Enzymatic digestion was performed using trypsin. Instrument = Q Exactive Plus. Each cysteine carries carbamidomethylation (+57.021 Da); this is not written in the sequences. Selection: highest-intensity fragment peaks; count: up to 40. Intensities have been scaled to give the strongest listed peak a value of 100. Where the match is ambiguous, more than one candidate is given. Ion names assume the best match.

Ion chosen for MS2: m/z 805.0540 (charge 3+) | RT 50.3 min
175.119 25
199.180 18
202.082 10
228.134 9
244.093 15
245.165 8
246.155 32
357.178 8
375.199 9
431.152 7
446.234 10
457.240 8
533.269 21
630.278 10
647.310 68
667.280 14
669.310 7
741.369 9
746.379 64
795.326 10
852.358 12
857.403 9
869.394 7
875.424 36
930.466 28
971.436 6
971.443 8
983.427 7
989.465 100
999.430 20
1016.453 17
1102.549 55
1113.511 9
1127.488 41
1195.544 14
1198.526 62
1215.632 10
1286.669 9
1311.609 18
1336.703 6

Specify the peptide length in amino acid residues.
Length: 24 residues.

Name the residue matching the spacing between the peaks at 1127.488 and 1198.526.
Observed 71.038, residue mass 71.037, matched to alanine (A).

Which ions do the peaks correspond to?
175.119 [y1], 202.082 [b3], 228.134 [LN internal], 244.093 [NE internal], 246.155 [y2], 357.178 [LNE internal], 375.199 [y3], 431.152 [b6], 446.234 [y4], 533.269 [y5], 630.278 [y6-NH3], 647.310 [y6], 667.280 [b8], 746.379 [y7], 852.358 [b10], 875.424 [y8], 971.436 [a11], 989.465 [y9], 999.430 [b11], 1102.549 [y10], 1127.488 [b12], 1198.526 [b13], 1215.632 [y11], 1286.669 [y12], 1311.609 [b14]

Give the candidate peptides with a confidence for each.
SGGGGDVHQGFQALLNEVNSAEAR, 99%

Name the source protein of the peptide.
Serpin B6 (SERPINB6, A0A8C0T7M8), residues 82 to 105 (other genes whose proteins hold it: 1).